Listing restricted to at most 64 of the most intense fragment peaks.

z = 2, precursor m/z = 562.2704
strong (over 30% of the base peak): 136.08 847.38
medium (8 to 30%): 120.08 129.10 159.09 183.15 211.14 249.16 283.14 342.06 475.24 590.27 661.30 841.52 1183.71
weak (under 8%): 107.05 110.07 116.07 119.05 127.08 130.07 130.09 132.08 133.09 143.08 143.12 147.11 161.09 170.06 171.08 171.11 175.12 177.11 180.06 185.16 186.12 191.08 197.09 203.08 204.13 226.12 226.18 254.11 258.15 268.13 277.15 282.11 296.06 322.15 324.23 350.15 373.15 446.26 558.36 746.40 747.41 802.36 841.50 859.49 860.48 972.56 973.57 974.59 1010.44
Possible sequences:
* IYWADWNR (prob. 99%)
Modified residues: none | Elemental formula: C54H70N14O13 | Explained intensity: 50% | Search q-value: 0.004 | Precursor neutral mass: 1122.526 Da | Stretches of unproven order: W6-N7
Peaks accounted for:
Y immonium 136.08
y6 847.38
a2 249.16
y5 661.30
W immonium 159.09
y3 475.24
y4 590.27
y7 1010.44
y1 175.12
b2 277.15
internal-YW 350.15
y5-18^2 322.15
internal-WAD 373.15

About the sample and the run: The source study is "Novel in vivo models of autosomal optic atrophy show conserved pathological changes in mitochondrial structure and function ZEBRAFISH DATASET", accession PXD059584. The sample comes from Danio rerio. The sample: material: larval heads. Proteins were subjected to digestion with trypsin. What were the spectra measured on? Q Exactive. These are deconvoluted peaks, so an ion of higher charge, the precursor included, can appear at its 1+ m/z.